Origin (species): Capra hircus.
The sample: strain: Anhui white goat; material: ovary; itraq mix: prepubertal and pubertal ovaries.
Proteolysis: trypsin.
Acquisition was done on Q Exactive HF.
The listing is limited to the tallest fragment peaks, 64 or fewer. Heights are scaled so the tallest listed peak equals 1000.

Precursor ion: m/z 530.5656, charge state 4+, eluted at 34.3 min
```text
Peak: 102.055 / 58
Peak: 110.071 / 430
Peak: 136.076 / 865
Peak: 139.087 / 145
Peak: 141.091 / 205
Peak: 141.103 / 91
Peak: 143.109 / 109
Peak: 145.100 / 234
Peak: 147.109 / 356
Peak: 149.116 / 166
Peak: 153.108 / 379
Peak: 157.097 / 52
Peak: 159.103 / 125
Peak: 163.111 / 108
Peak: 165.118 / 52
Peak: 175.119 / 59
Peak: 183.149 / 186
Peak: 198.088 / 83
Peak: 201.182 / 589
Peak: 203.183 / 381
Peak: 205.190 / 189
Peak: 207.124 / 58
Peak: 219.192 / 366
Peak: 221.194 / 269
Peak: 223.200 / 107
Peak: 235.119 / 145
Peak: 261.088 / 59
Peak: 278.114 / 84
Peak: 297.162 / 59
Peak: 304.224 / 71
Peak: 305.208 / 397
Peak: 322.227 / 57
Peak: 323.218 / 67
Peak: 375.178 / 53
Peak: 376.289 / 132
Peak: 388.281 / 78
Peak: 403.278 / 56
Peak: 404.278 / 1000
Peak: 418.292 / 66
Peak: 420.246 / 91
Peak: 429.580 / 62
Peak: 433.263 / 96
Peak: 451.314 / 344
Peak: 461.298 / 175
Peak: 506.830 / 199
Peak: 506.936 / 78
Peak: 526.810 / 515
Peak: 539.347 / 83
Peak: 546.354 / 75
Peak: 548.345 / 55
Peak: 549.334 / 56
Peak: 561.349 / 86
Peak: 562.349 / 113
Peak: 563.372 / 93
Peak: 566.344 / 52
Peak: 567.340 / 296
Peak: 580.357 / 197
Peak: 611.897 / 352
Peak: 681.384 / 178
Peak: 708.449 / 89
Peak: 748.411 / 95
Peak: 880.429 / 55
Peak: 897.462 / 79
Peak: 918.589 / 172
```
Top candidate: (itraq8)-VYNTDPLK(itraq8)EK(itraq8) (near certain)
PTMs: an iTRAQ 8-plex tag on the N-terminus, an iTRAQ 8-plex tag on K8 and an iTRAQ 8-plex tag on K10; Calculated monoisotopic mass: 2118.2453 Da; Matched intensity: 37%; Bond coverage: 8 of 9; Species: Capra hircus; Order not fixed by the main ion series: T4-D5
Matched peaks:
- 451.314: y1
- 580.357: y2
- 506.830: y3(2+)
- 563.372: y4(2+)
- 611.897: y5(2+)
- 404.278: b1
- 567.340: b2
- 681.384: b3
- 897.462: b5
- 562.349: y2-18
- 549.334: b2-18
- 880.429: b5-17
- 539.347: a2
- 102.055: Imm-E
- 136.076: Imm-Y
- 305.208: whole tag